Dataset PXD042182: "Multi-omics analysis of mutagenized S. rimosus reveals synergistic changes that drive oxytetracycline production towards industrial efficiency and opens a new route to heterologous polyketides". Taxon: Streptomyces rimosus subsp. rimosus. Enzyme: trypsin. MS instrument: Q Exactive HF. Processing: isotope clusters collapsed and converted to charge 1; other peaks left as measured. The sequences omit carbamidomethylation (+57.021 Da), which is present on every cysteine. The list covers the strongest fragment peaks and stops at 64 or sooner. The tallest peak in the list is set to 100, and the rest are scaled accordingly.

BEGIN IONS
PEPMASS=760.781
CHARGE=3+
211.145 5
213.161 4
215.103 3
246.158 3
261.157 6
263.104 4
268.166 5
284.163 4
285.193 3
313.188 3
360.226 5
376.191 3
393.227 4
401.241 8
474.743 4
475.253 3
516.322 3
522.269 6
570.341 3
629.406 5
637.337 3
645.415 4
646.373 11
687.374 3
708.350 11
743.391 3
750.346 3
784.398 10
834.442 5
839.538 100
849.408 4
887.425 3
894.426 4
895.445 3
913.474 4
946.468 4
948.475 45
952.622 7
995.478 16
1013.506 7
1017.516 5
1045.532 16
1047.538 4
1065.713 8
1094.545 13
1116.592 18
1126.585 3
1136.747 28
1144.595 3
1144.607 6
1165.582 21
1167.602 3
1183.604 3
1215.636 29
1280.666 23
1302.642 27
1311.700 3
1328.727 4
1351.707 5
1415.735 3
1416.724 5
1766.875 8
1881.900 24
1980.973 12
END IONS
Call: VVGFHFFNPVAILPLLEIVR
Est. probability: 0.98
Chemical formula: C113H174N26O24 | Monoisotopic mass: 2279.3194 Da | Explained intensity: 46% | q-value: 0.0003 | Protein match: Fatty acid oxidation complex subunit alpha (fadJ2, A0ABY3YXY3) | Position in protein: 472-491 | Organism: Streptomyces rimosus | Measured neutral mass: 2279.321 Da
Assigned peaks:
- y4, 516.322
- y5, 629.406
- y7, 839.538
- y8, 952.622
- y9, 1065.713
- y10, 1136.747
- b6, 687.374
- b7, 834.442
- b8, 948.475
- b8++, 474.743
- b9, 1045.532
- b10, 1144.595
- b11, 1215.636
- b12, 1328.727
- b10-H2O, 1126.585
- b12-NH3, 1311.700
- int. LP, 211.145
- int. IV, 213.161
- int. PVA, 268.166